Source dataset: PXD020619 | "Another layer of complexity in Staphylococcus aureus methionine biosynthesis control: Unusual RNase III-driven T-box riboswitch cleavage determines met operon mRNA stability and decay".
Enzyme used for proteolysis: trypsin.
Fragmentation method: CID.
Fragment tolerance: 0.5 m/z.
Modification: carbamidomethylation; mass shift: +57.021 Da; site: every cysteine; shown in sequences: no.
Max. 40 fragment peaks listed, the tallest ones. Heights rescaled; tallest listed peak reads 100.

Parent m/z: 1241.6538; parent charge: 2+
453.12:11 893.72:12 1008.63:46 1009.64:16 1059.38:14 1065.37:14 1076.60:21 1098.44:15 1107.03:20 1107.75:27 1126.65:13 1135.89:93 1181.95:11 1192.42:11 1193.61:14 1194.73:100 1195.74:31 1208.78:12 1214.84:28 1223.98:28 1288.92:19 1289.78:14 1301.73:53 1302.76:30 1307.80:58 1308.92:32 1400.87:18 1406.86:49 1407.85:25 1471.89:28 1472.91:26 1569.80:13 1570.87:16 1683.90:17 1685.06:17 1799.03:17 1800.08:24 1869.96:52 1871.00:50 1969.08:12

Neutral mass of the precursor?
M = (m/z − 1.00728) × 2 = 2481.293 Da.

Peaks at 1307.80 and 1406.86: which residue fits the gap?
gap=99.06; residue=valine (V); residue mass=99.07

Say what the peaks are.
m/z 893.72: y7
m/z 1008.63: y8 +D
m/z 1107.75: y9 +V
m/z 1194.73: y10 +S
m/z 1307.80: y11 +L
m/z 1406.86: y12 +V
m/z 1569.80: y13 +Y
m/z 1683.90: y14 +N
m/z 1799.03: y15 +D
m/z 1869.96: y16 +A
m/z 1969.08: y17 +V
m/z 1107.03: y19^2 +PF
m/z 1135.89: y20^2 +G
m/z 1192.42: y21^2 +I
m/z 1076.60: b10
m/z 1288.92: b12 +VL
m/z 1126.65: y20-H2O^2
m/z 1009.64: y8 M+1
m/z 1195.74: y10 M+1
m/z 1308.92: y11 M+1
m/z 1407.85: y12 M+1
m/z 1570.87: y13 M+1
m/z 1685.06: y14 M+1
m/z 1800.08: y15 M+1
m/z 1871.00: y16 M+1

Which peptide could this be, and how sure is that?
* VIGPFVADNYVLSVDTFETLFK[Label:13C(6)15N(2)] - 0.99

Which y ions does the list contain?
y7, y8, y9, y10, y11, y12, y13, y14, y15, y16, y17, y19, y20 and y21.